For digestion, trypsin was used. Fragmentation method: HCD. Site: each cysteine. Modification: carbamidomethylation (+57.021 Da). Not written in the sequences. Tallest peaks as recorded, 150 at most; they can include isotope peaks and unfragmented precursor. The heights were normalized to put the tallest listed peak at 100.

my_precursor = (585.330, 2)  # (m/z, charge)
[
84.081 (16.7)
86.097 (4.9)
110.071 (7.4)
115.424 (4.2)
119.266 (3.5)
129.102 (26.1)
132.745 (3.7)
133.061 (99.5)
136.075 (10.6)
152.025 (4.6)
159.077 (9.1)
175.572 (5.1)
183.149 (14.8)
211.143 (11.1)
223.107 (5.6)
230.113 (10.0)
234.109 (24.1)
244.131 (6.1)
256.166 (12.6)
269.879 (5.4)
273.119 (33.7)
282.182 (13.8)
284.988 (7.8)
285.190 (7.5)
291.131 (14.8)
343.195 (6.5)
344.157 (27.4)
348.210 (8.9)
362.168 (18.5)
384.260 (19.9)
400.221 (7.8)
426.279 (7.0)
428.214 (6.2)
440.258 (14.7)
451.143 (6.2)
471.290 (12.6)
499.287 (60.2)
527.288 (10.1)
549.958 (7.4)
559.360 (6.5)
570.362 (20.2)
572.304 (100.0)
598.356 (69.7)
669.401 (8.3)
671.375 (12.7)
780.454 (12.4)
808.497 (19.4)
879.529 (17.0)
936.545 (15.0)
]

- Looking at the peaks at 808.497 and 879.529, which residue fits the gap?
  Gap: 71.032 | Match: alanine (A) | Residue mass: 71.037

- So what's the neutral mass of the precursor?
  Neutral mass = 2 × (m/z − 1.00728) = 1168.645 Da.

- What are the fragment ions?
  y6	572.304
y1	133.061
b6	598.356
b5	499.287
y3-18	273.119
y4-18	344.157
y2	234.109
a6	570.362
internal-KGVV	384.260
b8	808.497
y4	362.168
b9	879.529
K-17 immonium	84.081
b10	936.545
y3	291.131
internal-PL-28	183.149
internal-PLA	282.182
y7	671.375
a5	471.290
internal-GVV	256.166
internal-PL	211.143
y11-17^2	527.288
internal-AGT	230.113
internal-GT	159.077
b7^2	348.210
b4	400.221
internal-KGV	285.190
b3	343.195
internal-DK	244.131
L/I immonium	86.097

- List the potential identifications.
  VDKGVVPLAGTN (confidence 99%)

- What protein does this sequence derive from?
  Fructose-bisphosphate aldolase A (ALDOA, P00883, Oryctolagus cuniculus), residues 109 to 120; the same sequence is also encoded elsewhere (other genes: 1).

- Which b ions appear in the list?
  b3, b4, b5, b6, b7, b8, b9 and b10.

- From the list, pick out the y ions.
  y1, y2, y3, y4, y6 and y7.

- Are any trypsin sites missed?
  Yes, 1: after K3.